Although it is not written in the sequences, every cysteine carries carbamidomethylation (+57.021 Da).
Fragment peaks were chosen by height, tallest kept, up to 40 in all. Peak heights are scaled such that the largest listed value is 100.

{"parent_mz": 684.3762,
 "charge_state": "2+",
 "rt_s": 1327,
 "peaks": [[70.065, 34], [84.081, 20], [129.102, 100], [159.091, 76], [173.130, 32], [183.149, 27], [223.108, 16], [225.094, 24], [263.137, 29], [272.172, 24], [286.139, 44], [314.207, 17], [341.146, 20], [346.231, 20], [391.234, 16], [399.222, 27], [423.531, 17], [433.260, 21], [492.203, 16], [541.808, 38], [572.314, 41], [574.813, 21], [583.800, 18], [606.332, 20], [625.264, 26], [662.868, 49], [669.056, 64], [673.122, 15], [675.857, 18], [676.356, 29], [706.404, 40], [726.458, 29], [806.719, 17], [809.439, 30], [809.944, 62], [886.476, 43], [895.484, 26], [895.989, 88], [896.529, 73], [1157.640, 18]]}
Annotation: 572.31 is y5 | 896.53 is y8 | 541.81 is y9++ | 606.33 is y10++ | 286.14 is b2 | 391.23 is y7-H2O++ | 129.10 is a1 | 675.86 is precursor-NH3++ | 70.07 is immonium P | 84.08 is immonium K-NH3 | 159.09 is immonium W | 676.36 is precursor-NH3++ M+1
Proposed peptide: [Carbamyl]-LEWPKVPSNVR 30%
Precursor neutral mass: 1366.738 Da

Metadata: Proteins were digested with trypsin. Fragmentation technique: CID.